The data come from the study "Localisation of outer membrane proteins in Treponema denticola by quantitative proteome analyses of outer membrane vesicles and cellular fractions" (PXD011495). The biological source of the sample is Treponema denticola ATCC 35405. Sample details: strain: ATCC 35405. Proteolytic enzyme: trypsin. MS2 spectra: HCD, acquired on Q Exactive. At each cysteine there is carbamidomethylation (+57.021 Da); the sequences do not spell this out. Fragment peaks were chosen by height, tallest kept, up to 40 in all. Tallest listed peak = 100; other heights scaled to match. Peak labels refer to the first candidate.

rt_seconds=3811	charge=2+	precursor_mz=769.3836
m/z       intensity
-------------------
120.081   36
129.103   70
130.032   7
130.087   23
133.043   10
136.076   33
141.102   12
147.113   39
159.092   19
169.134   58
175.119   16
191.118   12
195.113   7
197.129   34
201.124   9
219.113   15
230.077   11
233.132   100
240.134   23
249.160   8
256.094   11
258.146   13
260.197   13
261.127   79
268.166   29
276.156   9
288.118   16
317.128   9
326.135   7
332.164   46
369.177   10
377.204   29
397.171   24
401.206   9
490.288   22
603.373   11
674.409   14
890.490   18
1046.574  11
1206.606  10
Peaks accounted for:
y1	147.113
y2	276.156
y3	377.204
y4	490.288
y5	603.373
y6	674.409
y8	890.490
y10	1046.574
y11	1206.606
b2	261.127
b3	332.164
y1-18	129.103
y1-17	130.087
y2-18	258.146
b2-64	197.129
b3-64	268.166
a2	233.132
int SEA	288.118
int CGV	317.128
int SEAL	401.206
C(cam) immonium	133.043
Candidates, best first:
1) M(ox)LACGVSEALLTEK (99%)
Modified residues: oxidation on M1; Formula: C64H112N16O23S2; Monoisotopic mass: 1536.7528 Da; Matched intensity: 64%; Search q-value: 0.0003; From protein: Phosphoglycerate mutase family protein (TDE_2605, Q73JH0); Protein's organism: Treponema denticola; Measured neutral mass: 1536.753 Da